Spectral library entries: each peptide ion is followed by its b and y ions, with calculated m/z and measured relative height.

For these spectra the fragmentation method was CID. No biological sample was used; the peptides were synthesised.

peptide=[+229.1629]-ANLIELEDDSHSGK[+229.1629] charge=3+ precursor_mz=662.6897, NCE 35
mass=520.329, height=999 (y3)
mass=433.297, height=609 (y2)
mass=770.461, height=340 (b5)
mass=733.870, height=280 (b11^2+)
mass=777.386, height=250 (b12^2+)
mass=1242.641, height=230 (b9)
mass=641.418, height=210 (b4)
mass=1329.674, height=180 (b10)
mass=329.198, height=160 (y4^2+)
mass=372.714, height=160 (y5^2+)
mass=430.227, height=150 (y6^2+)
mass=487.741, height=150 (y7^2+)
mass=1127.615, height=150 (b8)
mass=1012.588, height=140 (b7)
mass=883.545, height=130 (b6)
mass=528.334, height=120 (b3)
mass=608.804, height=100 (y9^2+)
mass=376.276, height=80 (y1)
mass=744.420, height=70 (y5)
mass=974.474, height=60 (y7)
mass=552.262, height=50 (y8^2+)
mass=805.897, height=40 (b13^2+)
mass=859.447, height=40 (y6)
mass=415.250, height=30 (b2)
mass=729.867, height=30 (y11^2+)
mass=843.431, height=30 (y13^2+)
mass=1103.517, height=30 (y8)
mass=301.207, height=20 (b1)
mass=786.409, height=20 (y12^2+)
mass=673.325, height=10 (y10^2+)

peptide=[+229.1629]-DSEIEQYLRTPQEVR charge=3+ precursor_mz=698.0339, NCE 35
mass=909.957, height=999 (b13^2+)
mass=645.352, height=300 (y10^2+)
mass=274.187, height=190 (y2)
mass=803.398, height=170 (b5)
mass=959.491, height=170 (b14^2+)
mass=845.436, height=150 (b12^2+)
mass=874.452, height=140 (y14^2+)
mass=561.272, height=110 (b3)
mass=766.415, height=110 (y12^2+)
mass=931.457, height=110 (b6)
mass=674.356, height=100 (b4)
mass=628.341, height=90 (y5)
mass=682.356, height=90 (b9^2+)
mass=345.197, height=70 (b1)
mass=729.389, height=60 (y6)
mass=732.880, height=40 (b10^2+)
mass=1094.520, height=30 (b7)
mass=1207.604, height=20 (b8)
mass=432.229, height=10 (b2)

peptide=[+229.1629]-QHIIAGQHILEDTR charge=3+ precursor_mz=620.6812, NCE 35
mass=792.938, height=999 (b12^2+)
mass=276.167, height=240 (y2)
mass=557.820, height=140 (b8^2+)
mass=633.320, height=60 (y5)
mass=746.404, height=50 (y6)
mass=608.372, height=40 (b3)
mass=977.573, height=40 (b7)
mass=495.288, height=30 (b2)
mass=670.904, height=30 (b10^2+)
mass=721.456, height=30 (b4)
mass=304.690, height=20 (b3^2+)
mass=570.294, height=20 (y10^2+)
mass=735.425, height=20 (b11^2+)
mass=883.463, height=20 (y7)
mass=361.232, height=10 (b4^2+)
mass=520.236, height=10 (y4)
mass=614.362, height=10 (b9^2+)

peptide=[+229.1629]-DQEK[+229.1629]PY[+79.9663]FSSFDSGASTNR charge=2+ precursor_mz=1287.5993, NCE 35
mass=692.332, height=999 (y7)
mass=959.556, height=959 (b4)
mass=1615.642, height=509 (y14)
mass=1882.866, height=380 (b11)
mass=602.298, height=210 (b3)
mass=1518.590, height=180 (y13)
mass=1115.504, height=120 (y17^2+)
mass=1200.543, height=100 (b17^2+)
mass=1041.460, height=90 (y10)
mass=1049.482, height=90 (b14^2+)
mass=605.300, height=80 (y6)
mass=1972.900, height=80 (y15)
mass=807.359, height=70 (y8)
mass=941.937, height=70 (b11^2+)
mass=954.428, height=70 (y9)
mass=1128.492, height=70 (y11)
mass=473.256, height=50 (b2)
mass=1143.522, height=50 (b16^2+)
mass=477.242, height=40 (y4)
mass=808.325, height=40 (y14^2+)
mass=986.954, height=40 (y15^2+)
mass=1051.475, height=40 (y16^2+)
mass=1767.839, height=40 (b10)
mass=985.453, height=30 (b12^2+)
mass=1092.998, height=30 (b15^2+)
mass=1446.707, height=30 (b7)
mass=548.279, height=20 (y5)
mass=1013.964, height=20 (b13^2+)
mass=1056.609, height=20 (b5)
mass=1275.560, height=20 (y12)
mass=1299.639, height=20 (b6)
mass=390.210, height=10 (y3)
mass=884.423, height=10 (b10^2+)

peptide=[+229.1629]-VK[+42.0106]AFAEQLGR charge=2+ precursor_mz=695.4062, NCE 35
mass=1061.574, height=999 (y9)
mass=917.529, height=919 (b6)
mass=891.468, height=659 (y8)
mass=717.450, height=629 (b4)
mass=499.344, height=589 (b2)
mass=473.283, height=559 (y4)
mass=788.487, height=509 (b5)
mass=570.381, height=500 (b3)
mass=820.431, height=440 (y7)
mass=1045.588, height=400 (b7)
mass=329.239, height=380 (b1)
mass=673.363, height=270 (y6)
mass=301.666, height=240 (y5^2+)
mass=1215.693, height=180 (b9)
mass=1158.672, height=140 (b8)
mass=394.747, height=130 (b5^2+)
mass=602.326, height=100 (y5)
mass=345.224, height=90 (y3)
mass=459.268, height=90 (b6^2+)
mass=579.840, height=60 (b8^2+)
mass=523.298, height=30 (b7^2+)
mass=232.140, height=20 (y2)
mass=531.291, height=10 (y9^2+)

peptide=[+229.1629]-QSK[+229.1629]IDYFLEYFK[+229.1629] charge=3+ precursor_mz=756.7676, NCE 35
mass=515.818, height=999 (b5^2+)
mass=791.948, height=280 (b9^2+)
mass=727.426, height=270 (b8^2+)
mass=1238.666, height=240 (y7)
mass=670.884, height=220 (b7^2+)
mass=686.407, height=220 (y3)
mass=873.479, height=200 (b10^2+)
mass=815.450, height=170 (y4)
mass=523.344, height=150 (y2)
mass=597.350, height=150 (b6^2+)
mass=928.534, height=100 (y5)
mass=376.276, height=80 (y1)
mass=947.014, height=70 (b11^2+)
mass=401.763, height=40 (b3^2+)
mass=956.037, height=40 (y11^2+)
mass=1075.603, height=40 (y6)
mass=458.305, height=30 (b4^2+)
mass=358.229, height=20 (b1)
mass=1030.630, height=20 (b5)
mass=1353.693, height=20 (y8)
mass=733.892, height=10 (y9^2+)

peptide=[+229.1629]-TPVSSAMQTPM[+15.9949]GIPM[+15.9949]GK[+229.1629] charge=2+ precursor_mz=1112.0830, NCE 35
mass=1546.781, height=999 (b13)
mass=677.385, height=899 (y4)
mass=1132.587, height=477 (b9)
mass=1091.579, height=377 (y8)
mass=1031.539, height=333 (b8)
mass=701.403, height=200 (b5)
mass=946.978, height=200 (y16^2+)
mass=614.371, height=189 (b4)
mass=376.276, height=178 (y1)
mass=433.297, height=155 (y2)
mass=903.481, height=144 (b7)
mass=1192.627, height=122 (y9)
mass=772.440, height=111 (b6)
mass=1696.827, height=111 (y14)
mass=847.491, height=100 (y6)
mass=1892.948, height=78 (y16)
mass=994.526, height=67 (y7)
mass=1320.685, height=67 (y10)
mass=1376.675, height=67 (b11)
mass=1433.697, height=67 (b12)
mass=1847.890, height=67 (b16)
mass=527.339, height=55 (b3)
mass=1609.795, height=55 (y13)
mass=331.218, height=44 (b1)
mass=726.367, height=44 (y11^2+)
mass=790.469, height=44 (y5)
mass=1451.726, height=44 (y11)
mass=1522.763, height=44 (y12)
mass=1790.869, height=44 (b15)
mass=546.293, height=33 (y8^2+)
mass=898.451, height=33 (y15^2+)
mass=660.846, height=22 (y10^2+)
mass=848.917, height=22 (y14^2+)
mass=761.885, height=11 (y12^2+)
mass=805.401, height=11 (y13^2+)

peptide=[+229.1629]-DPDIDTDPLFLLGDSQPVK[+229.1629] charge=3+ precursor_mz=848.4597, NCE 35
mass=572.397, height=999 (y3)
mass=829.472, height=220 (y13^2+)
mass=959.536, height=190 (y7)
mass=1001.462, height=180 (b7)
mass=376.276, height=170 (y1)
mass=1211.599, height=110 (b9)
mass=1358.668, height=110 (b10)
mass=700.456, height=100 (y4)
mass=670.361, height=90 (b4)
mass=787.488, height=80 (y5)
mass=902.514, height=80 (y6)
mass=1471.752, height=80 (b11)
mass=1185.704, height=60 (y9)
mass=557.277, height=50 (b3)
mass=785.388, height=50 (b5)
mass=886.436, height=50 (b6)
mass=771.958, height=40 (y12^2+)
mass=994.051, height=40 (y16^2+)
mass=1051.565, height=40 (y17^2+)
mass=1072.620, height=40 (y8)
mass=345.197, height=30 (b1)
mass=1584.836, height=30 (b12)
mass=475.344, height=20 (y2)
mass=536.814, height=20 (y8^2+)
mass=593.356, height=20 (y9^2+)
mass=666.890, height=20 (y10^2+)
mass=723.432, height=20 (y11^2+)
mass=442.250, height=10 (b2)
mass=879.996, height=10 (y14^2+)
mass=1100.091, height=10 (y18^2+)
mass=1542.909, height=10 (y12)

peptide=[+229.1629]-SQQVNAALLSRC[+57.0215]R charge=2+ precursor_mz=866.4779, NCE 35
mass=857.468, height=999 (b6)
mass=779.422, height=161 (b12^2+)
mass=928.505, height=145 (b7)
mass=573.319, height=129 (b3)
mass=699.407, height=129 (b11^2+)
mass=708.380, height=113 (y12^2+)
mass=786.431, height=113 (b5)
mass=1041.589, height=113 (b8)
mass=1154.673, height=97 (b9)
mass=672.388, height=81 (b4)
mass=1557.837, height=64 (b12)
mass=445.261, height=48 (b2)
mass=644.351, height=48 (y11^2+)
mass=804.451, height=48 (y6)
mass=1397.806, height=48 (b11)
mass=691.367, height=32 (y5)
mass=946.525, height=32 (y8)
mass=1060.568, height=32 (y9)
mass=1241.705, height=32 (b10)
mass=317.202, height=16 (b1)
mass=335.150, height=16 (y2)
mass=473.766, height=16 (y8^2+)
mass=491.251, height=16 (y3)
mass=578.283, height=16 (y4)
mass=580.322, height=16 (y10^2+)
mass=1159.636, height=16 (y10)

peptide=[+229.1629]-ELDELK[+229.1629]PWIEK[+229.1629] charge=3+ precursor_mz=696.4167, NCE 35
mass=593.858, height=999 (b6^2+)
mass=901.534, height=490 (y5)
mass=587.324, height=350 (b3)
mass=750.963, height=310 (y8^2+)
mass=865.019, height=160 (y10^2+)
mass=629.900, height=120 (y6^2+)
mass=505.318, height=110 (y2)
mass=791.966, height=110 (b9^2+)
mass=686.442, height=100 (y7^2+)
mass=735.424, height=90 (b8^2+)
mass=376.276, height=80 (y1)
mass=716.366, height=80 (b4)
mass=856.487, height=80 (b10^2+)
mass=618.402, height=70 (y3)
mass=808.477, height=60 (y9^2+)
mass=829.450, height=60 (b5)
mass=359.213, height=50 (b1)
mass=472.297, height=40 (b2)
mass=1186.708, height=40 (b6)
mass=804.482, height=30 (y4)
mass=451.271, height=20 (y5^2+)
mass=642.384, height=20 (b7^2+)

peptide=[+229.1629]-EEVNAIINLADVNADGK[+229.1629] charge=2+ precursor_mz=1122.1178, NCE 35
mass=885.488, height=999 (b6)
mass=433.297, height=989 (y2)
mass=772.404, height=869 (b5)
mass=832.473, height=809 (y6)
mass=998.572, height=769 (b7)
mass=1358.748, height=699 (y11)
mass=1245.664, height=679 (y10)
mass=1411.763, height=679 (b11)
mass=1018.537, height=579 (y8)
mass=947.500, height=509 (y7)
mass=1810.938, height=420 (b15)
mass=701.367, height=410 (b4)
mass=1225.699, height=390 (b9)
mass=1296.736, height=370 (b10)
mass=733.404, height=320 (y5)
mass=488.255, height=290 (b2)
mass=587.324, height=260 (b3)
mass=1471.832, height=230 (y12)
mass=1112.615, height=190 (b8)
mass=1656.912, height=190 (y14)
mass=1510.831, height=180 (b12)
mass=619.361, height=150 (y4)
mass=1131.621, height=120 (y9)
mass=1542.869, height=110 (y13)
mass=548.324, height=100 (y3)
mass=1624.874, height=90 (b13)
mass=359.213, height=70 (b1)
mass=376.276, height=70 (y1)
mass=1885.023, height=60 (y16)
mass=1755.980, height=50 (y15)
mass=1695.911, height=40 (b14)
mass=1867.960, height=30 (b16)
mass=828.960, height=20 (y14^2+)